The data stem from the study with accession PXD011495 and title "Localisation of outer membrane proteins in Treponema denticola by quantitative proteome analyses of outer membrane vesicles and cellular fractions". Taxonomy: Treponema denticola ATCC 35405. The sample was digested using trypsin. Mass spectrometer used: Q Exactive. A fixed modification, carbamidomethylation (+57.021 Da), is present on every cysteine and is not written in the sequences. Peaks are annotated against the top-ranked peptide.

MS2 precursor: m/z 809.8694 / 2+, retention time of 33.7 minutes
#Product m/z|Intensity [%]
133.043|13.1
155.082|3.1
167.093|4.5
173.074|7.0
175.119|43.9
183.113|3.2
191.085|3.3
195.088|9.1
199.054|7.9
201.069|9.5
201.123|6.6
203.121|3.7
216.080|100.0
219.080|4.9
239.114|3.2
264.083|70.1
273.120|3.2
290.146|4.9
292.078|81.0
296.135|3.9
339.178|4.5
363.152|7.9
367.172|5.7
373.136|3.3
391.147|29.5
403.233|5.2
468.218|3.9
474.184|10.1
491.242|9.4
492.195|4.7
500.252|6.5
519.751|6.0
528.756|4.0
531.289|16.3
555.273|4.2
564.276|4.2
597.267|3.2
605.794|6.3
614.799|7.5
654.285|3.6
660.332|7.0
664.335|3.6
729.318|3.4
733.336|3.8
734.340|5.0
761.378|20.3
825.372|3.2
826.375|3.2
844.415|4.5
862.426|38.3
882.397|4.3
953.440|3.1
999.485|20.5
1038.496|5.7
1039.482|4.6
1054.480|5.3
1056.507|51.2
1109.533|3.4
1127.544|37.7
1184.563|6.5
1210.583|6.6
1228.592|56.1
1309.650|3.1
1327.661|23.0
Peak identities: 133.043: a_1, 167.093: internal-GH-28, 175.119: y_1, 183.113: internal-VT-18, 195.088: internal-GH, 201.123: internal-VT, 239.114: internal-HT, 264.083: a_2, 273.120: y_2-17, 290.146: y_2, 292.078: b_2, 296.135: internal-GHT, 363.152: a_3, 367.172: internal-TAGH, 373.136: b_3-18, 391.147: b_3, 403.233: y_3, 474.184: b_4-18, 491.242: y_8-18^2, 492.195: b_4, 500.252: y_8^2, 519.751: y_9-18^2, 528.756: y_9^2, 531.289: y_4, 555.273: y_10-18^2, 564.276: y_10^2, 605.794: y_11-18^2, 614.799: y_11^2, 660.332: y_5, 664.335: y_12^2, 761.378: y_6, 844.415: y_7-18, 862.426: y_7, 999.485: y_8, 1038.496: y_9-18, 1039.482: y_9-17, 1056.507: y_9, 1109.533: y_10-18, 1127.544: y_10, 1210.583: y_11-18, 1228.592: y_11, 1309.650: y_12-18, 1327.661: y_12
Proposed peptide: CMVTAGHTTEQLDR, probability 0.99
Modifications: only the fixed ones
Formula: C64H107N21O24S2
Intensity explained: 78%
Bonds covered: 12 of 13
Protein: 8-amino-7-oxononanoate synthase (TDE_2194, Q73KM3)
Protein positions: 367-380
Species: Treponema denticola
Order not fixed by the main ion series: C1-M2